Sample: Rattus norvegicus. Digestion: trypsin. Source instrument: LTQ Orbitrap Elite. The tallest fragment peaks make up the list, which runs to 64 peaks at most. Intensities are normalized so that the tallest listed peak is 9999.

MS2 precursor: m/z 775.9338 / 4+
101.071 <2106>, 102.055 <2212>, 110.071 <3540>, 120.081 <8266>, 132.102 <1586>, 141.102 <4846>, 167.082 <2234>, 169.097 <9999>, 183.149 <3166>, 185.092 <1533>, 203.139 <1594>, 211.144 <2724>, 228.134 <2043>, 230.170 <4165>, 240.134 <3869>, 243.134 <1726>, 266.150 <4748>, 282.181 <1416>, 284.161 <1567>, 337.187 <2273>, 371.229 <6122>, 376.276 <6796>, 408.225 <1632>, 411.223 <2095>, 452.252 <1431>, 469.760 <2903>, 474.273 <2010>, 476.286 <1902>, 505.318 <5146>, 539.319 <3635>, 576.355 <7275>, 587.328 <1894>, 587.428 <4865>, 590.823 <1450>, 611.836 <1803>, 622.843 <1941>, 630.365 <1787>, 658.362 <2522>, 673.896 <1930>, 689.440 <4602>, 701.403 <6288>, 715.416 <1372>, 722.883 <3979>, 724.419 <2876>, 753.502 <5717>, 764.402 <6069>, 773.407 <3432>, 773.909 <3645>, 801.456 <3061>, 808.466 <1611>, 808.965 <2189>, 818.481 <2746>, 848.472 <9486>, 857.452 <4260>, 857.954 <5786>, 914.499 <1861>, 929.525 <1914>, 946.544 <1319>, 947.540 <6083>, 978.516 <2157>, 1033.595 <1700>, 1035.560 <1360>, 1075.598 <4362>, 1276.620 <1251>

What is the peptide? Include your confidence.
(tmt)-K(tmt)PS(ph)PPQAAETPALELPLPSVPAPAAL
Match confidence: secure
Other possibilities: none close

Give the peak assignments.
371.229: y4 | 764.402: b10-H2O++ | 857.954: b12++ M+1 | 753.502: b3-H3PO4 | 587.428: b1 | 266.150: internal PAP | 857.452: b12++ | 230.170: intact tag | 722.883: b9++ | 240.134: internal APA | 773.909: b10++ M+1 | 539.319: y6 | 773.407: b10++ | 724.419: b10-H3PO4++ | 658.362: b8++ | 337.187: internal PAPA | 102.055: Imm-E | 808.965: b12-H3PO4++ M+1 | 978.516: b14++ | 101.071: Imm-Q | 411.223: internal PALE | 622.843: b7++ | 673.896: b9-H3PO4++ | 929.525: b14-H3PO4++ | 587.328: b6++ | 408.225: internal PAPAA | 808.466: b12-H3PO4++ | 203.139: y2 | 132.102: y1 | 284.161: internal PSV | 452.252: internal PSVPA | 282.181: internal PAL

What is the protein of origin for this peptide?
Negative elongation factor complex member B (Nelfb, D4ACV0), residues 606 to 631; it is shared, with other genes numbering 1.

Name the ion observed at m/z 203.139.
The annotation at m/z 203.139 is y2, which stands for the last 2 residues (AL), charge 1+.